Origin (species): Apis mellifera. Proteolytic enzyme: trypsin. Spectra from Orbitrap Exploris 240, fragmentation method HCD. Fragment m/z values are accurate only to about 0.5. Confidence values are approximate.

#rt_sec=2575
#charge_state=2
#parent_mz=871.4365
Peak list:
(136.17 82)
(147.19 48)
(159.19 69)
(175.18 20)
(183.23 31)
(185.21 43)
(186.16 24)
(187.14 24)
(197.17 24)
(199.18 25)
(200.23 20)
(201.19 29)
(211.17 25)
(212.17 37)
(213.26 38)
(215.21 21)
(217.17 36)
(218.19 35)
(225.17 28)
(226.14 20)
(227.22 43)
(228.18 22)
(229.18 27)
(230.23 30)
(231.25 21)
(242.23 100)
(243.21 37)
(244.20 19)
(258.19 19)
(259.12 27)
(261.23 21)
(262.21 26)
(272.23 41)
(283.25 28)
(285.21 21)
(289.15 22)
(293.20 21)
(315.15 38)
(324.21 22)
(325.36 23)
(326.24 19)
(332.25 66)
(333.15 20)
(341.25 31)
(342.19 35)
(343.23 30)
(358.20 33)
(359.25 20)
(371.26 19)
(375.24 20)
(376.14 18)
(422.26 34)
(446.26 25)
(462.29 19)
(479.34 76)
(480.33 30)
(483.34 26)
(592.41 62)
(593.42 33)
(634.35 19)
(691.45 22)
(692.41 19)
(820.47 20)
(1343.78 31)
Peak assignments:
147.19,y1
332.25,y3
479.34,y4
592.41,y5
691.45,y6
820.47,y7
159.19,b2
272.23,b3
201.19,y2-NH3
462.29,y4-NH3
483.34,b5-H2O
136.17,Y immonium
480.33,y4+i
Rank 1: SALQTEYEEVLFNAK (confident)
PTMs: none; Formula: C78H120N18O27; Calculated mass: 1740.8570 Da; Explained intensity: 29%; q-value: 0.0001; Source protein: RANBP2-like and GRIP domain-containing protein 5/6 isoform X1 (LOC726272, A0A7M7LNT8); Observed mass: 1740.858 Da; Residues the ladder does not order: S1-A2, Q4-E8, N13-A14